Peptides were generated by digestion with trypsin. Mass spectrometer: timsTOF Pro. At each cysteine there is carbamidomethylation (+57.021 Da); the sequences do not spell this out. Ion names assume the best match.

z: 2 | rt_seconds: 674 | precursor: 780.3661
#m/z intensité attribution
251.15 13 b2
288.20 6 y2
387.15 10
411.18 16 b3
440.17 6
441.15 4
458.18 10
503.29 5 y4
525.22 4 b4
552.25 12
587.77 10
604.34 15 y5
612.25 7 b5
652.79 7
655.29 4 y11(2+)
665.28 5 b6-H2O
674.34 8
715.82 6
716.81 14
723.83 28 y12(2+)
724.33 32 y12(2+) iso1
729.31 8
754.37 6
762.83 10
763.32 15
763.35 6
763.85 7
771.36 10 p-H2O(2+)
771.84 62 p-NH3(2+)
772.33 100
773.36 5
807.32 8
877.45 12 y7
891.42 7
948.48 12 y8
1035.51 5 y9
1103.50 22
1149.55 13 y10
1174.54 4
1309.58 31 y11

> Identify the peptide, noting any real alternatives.
LHCNSACLTNTIR
Confidence in the match: very strong
Other contenders: none

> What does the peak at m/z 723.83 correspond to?
Identity of m/z 723.83: y12(2+) - the last 12 residues (HCNSACLTNTIR), charge 2+.

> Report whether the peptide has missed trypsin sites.
Missed cleavages: none.